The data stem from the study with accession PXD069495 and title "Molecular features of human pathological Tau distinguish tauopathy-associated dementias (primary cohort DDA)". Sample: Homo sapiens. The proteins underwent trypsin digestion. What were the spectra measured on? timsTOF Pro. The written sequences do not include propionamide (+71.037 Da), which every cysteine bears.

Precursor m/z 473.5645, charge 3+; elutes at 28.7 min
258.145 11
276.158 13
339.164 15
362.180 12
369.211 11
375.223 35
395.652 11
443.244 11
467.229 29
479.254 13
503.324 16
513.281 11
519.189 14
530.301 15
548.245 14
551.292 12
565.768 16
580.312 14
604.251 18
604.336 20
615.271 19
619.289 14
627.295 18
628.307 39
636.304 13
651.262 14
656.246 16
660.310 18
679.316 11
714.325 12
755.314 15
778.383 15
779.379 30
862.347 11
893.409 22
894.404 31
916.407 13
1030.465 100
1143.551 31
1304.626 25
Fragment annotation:
y8 1030.465
y3 375.223
y9 1143.551
y7 893.409
y5 604.336
y10-H2O(2+) 627.295
y6 778.383
int(DCTQ) 519.189
y2 276.158
b7 916.407
y10(2+) 636.304
y2-H2O 258.145
Leading candidate: FQLHDCTQVEK [99%]
Calculated mass: 1417.6660 Da
Mass error: +4.0 ppm
Intensity explained: 39%
Backbone bonds with an ion: 9 of 10
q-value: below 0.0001
Protein's organism: Homo sapiens
Precursor neutral mass: 1417.672 Da
Order not fixed by the main ion series: E10-K11